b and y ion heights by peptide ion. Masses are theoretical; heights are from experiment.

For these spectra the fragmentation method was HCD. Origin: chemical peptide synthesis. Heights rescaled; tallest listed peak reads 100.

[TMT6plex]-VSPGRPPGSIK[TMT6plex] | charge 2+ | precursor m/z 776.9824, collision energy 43
329.239   75 = b1
365.737   5 = y5++
376.276   52 = y1
414.263   9 = y6++
416.271   74 = b2
489.360   11 = y2
532.806   3 = b9++
569.351   15 = y9++
570.345   11 = b4
576.392   11 = y3
612.867   3 = y10++
633.413   18 = y4
726.446   38 = b5
730.466   37 = y5
827.519   100 = y6
1064.605   3 = b9
1137.694   13 = y9
1177.689   5 = b10
1224.726   17 = y10

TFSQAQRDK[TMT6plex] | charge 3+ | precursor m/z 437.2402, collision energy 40
249.123   11 = b2
324.206   6 = y3++
376.276   70 = y1
388.235   7 = y4++
423.753   26 = y5++
487.783   12 = y6++
491.303   43 = y2
531.299   100 = y7++
604.833   12 = y8++

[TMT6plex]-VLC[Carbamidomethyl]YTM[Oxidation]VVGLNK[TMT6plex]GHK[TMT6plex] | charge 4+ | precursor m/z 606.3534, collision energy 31
602.353   1 = b3
606.385   100 = y7++
655.919   4 = y8++
705.453   2 = y9++

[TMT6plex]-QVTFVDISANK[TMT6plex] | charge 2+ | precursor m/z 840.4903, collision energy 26
358.229   81 = b1
376.276   66 = y1
457.297   71 = b2
490.319   25 = y2
558.345   43 = b3
561.356   21 = y3
648.388   57 = y4
705.413   37 = b4
761.472   100 = y5
804.482   45 = b5
876.499   64 = y6
919.509   99 = b6
975.567   44 = y7
1032.593   25 = b7
1119.625   19 = b8
1122.636   32 = y8
1190.662   15 = b9
1223.683   72 = y9
1304.705   21 = b10
1322.752   48 = y10

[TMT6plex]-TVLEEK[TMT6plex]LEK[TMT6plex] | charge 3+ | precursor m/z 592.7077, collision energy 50
331.218   100 = b1
376.276   41 = y1
430.286   71 = b2
488.334   3 = y4++
505.318   28 = y2
543.370   38 = b3
552.855   2 = y5++
579.860   2 = b6++
617.376   3 = y6++
618.402   25 = y3
672.413   37 = b4
673.918   1 = y7++
801.456   23 = b5

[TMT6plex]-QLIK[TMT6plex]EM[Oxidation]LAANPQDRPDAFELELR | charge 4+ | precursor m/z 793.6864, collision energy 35
120.081   4 = F immonium
175.119   45 = y1
288.203   100 = y2
358.229   34 = b1
417.246   2 = y3
471.313   32 = b2
530.330   23 = y4
535.852   27 = b5++
545.282   3 = y9++
584.397   19 = b3
609.370   12 = b6++
623.333   60 = y10++
659.372   7 = y5
665.912   7 = b7++
695.063   2 = b14+++
701.431   9 = b8++
736.949   9 = b9++
765.756   11 = b16+++
806.441   8 = y6
850.424   9 = y14++
863.450   3 = y20+++
877.478   67 = y7
881.472   11 = b19+++
885.942   12 = y15++
919.167   3 = b20+++
921.461   18 = y16++
962.181   12 = b21+++
978.003   12 = y17++
992.505   4 = y8
1089.557   41 = y9
1245.659   4 = y10

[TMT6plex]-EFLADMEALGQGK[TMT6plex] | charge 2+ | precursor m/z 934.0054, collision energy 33
359.213   100 = b1
376.276   34 = y1
433.297   74 = y2
506.281   76 = b2
561.356   24 = y3
618.377   97 = y4
619.365   79 = b3
690.402   38 = b4
731.461   35 = y5
802.498   41 = y6
805.429   99 = b5
931.541   19 = y7
936.470   18 = b6
1062.582   47 = y8
1065.512   29 = b7
1136.550   25 = b8
1177.608   20 = y9
1248.646   23 = y10
1249.634   27 = b9
1306.655   6 = b10
1361.730   10 = y11
1434.714   5 = b11
1508.798   9 = y12

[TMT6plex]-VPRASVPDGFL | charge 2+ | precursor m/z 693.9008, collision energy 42
132.102   10 = y1
279.170   13 = y2
329.239   65 = b1
336.192   1 = y3
370.734   26 = b5++
420.269   11 = b6++
426.291   1 = b2
468.795   7 = b7++
526.309   100 = b8++
548.271   15 = y5
554.819   25 = b9++
582.393   4 = b3
628.353   5 = b10++
647.340   1 = y6
653.430   2 = b4
740.462   7 = b5
839.530   6 = b6
1051.610   14 = b8
1058.563   13 = y10
1108.631   11 = b9